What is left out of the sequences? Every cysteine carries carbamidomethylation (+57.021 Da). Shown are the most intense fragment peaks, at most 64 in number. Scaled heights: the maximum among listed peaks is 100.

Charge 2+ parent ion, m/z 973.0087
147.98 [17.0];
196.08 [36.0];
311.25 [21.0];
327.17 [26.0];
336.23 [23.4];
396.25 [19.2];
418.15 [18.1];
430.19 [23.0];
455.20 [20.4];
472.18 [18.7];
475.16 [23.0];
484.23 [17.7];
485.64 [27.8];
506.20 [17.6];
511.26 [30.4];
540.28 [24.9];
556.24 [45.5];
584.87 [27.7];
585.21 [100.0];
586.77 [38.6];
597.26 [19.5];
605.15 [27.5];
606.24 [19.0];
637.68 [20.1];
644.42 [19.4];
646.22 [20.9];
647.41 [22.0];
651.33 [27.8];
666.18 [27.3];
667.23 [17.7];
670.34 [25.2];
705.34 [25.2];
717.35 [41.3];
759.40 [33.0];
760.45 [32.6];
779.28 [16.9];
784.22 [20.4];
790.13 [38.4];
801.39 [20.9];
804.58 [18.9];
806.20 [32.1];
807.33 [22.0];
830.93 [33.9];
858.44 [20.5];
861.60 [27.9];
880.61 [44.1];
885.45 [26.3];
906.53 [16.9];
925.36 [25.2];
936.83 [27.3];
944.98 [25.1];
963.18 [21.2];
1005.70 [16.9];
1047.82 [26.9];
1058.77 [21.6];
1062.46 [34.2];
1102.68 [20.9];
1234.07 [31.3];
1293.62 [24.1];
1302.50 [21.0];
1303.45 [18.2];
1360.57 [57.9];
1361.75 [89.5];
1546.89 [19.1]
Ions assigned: y4 = 430.19, b5 = 585.21, y6 = 646.22, y7 = 759.40, y8 = 858.44, y12 = 1360.57
Peptide matches:
#1 [-17.0265]-QFINVMEELVLSEAIAR, 0.90
PTMs: cyclisation to pyroglutamate on the N-terminus; Formula: C87H141N21O27S; Theoretical neutral mass: 1944.0026 Da; Precursor mass error: +0.1 ppm; Intensity explained: 14%; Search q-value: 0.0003; From protein: Late competence development protein ComFB (Tery_1169, Q116P4); Location: 61-77; Protein's organism: Trichodesmium erythraeum; Observed mass: 1944.003 Da; Order not fixed by the main ion series: Q1-V5, M6-L9, S12-E13, A14-R17

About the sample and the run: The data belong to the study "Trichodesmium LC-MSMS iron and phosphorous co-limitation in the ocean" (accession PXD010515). The sample was prepared from Trichodesmium erythraeum IMS101. The sample: strain: IMS101. The protease used was trypsin. Analysis was carried out on Orbitrap Fusion. MS2 resolution: low (0.5 m/z tolerance).